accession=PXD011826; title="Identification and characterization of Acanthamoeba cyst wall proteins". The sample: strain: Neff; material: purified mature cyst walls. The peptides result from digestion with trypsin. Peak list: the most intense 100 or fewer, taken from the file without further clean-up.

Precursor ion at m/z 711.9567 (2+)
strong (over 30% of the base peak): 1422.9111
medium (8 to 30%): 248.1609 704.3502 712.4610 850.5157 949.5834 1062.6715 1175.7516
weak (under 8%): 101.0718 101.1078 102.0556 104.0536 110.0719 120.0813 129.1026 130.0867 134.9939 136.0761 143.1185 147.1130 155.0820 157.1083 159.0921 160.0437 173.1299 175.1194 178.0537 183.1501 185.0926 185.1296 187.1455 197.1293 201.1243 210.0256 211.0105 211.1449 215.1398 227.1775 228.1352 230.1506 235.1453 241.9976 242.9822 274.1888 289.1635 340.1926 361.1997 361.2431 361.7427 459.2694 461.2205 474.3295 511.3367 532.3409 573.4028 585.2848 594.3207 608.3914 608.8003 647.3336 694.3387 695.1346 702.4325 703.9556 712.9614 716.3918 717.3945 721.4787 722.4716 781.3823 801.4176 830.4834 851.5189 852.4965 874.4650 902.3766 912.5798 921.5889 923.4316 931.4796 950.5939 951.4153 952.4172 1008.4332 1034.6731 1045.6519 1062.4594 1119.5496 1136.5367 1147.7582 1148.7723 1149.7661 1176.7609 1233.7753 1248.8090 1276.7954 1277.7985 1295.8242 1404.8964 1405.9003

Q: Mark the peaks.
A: 147.1130 [y1 +K], 248.1609 [y2 +T], 361.2431 [y3 +L], 474.3295 [y4 +L], 573.4028 [y5 +V], 912.5798 [y8 +PLE], 511.3367 [b4], 608.3914 [b5 +P], 721.4787 [b6 +L], 850.5157 [b7 +E], 949.5834 [b8 +V], 1062.6715 [b9 +L], 1175.7516 [b10 +L], 1276.7954 [b11 +T], 129.1026 [y1-H2O], 130.0867 [y1-NH3], 230.1506 [y2-H2O], 1045.6519 [b9-NH3], 921.5889 [a8], 1034.6731 [a9], 1147.7582 [a10], 1248.8090 [a11], 1422.9111 [precursor], 183.1501 [PL-CO internal], 187.1455 [LT-CO internal], 197.1293 [LT-H2O internal], 211.1449 [PL internal], 215.1398 [LT internal], 227.1775 [II internal], 101.0718 [Imm-Q], 101.1078 [Imm-K], 102.0556 [Imm-E], 851.5189 [b7 13C], 950.5939 [b8 13C], 1176.7609 [b10 13C], 1277.7985 [b11 13C]

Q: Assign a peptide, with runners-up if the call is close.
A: RIIQPLEVLLTK
Confidence: confident

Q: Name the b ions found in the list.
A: b4, b5, b6, b7, b8, b9, b10 and b11.

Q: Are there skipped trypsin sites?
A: 1, located after R1.